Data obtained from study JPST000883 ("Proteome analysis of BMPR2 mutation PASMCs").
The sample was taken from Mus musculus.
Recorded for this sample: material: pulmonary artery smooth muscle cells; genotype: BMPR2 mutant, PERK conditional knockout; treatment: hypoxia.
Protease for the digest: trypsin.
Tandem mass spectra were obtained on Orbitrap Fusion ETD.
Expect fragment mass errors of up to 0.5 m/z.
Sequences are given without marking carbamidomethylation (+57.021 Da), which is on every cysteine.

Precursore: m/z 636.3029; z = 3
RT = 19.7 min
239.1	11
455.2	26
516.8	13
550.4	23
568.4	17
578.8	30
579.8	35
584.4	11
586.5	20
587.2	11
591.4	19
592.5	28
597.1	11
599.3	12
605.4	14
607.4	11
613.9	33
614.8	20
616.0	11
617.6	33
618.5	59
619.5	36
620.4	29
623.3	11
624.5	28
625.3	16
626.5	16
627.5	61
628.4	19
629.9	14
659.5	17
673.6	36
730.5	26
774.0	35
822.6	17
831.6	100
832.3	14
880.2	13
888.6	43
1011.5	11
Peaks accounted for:
- 605.4: y5
- 586.5: y12^2
- 629.9: y13^2 +S
- 673.6: y14^2 +S
- 730.5: y15^2 +N
- 774.0: y16^2 +S
- 831.6: y17^2 +D
- 888.6: y18^2 +N
- 578.8: b13-18^2
Leading candidate: MNDSNSSGAGGPVKITESR
Estimated probability: 99%
Mods: none; Elemental formula: C75H127N25O31S; Monoisotopic mass: 1905.8851 Da; Error: +1.0 ppm; Explained intensity: 32%; Bonds covered: 8 of 18; Source protein: Ras-related protein Rab-8B (Rab8b, P61028); Position in protein: 177-195; Protein's organism: Mus musculus; Precursor neutral mass: 1905.887 Da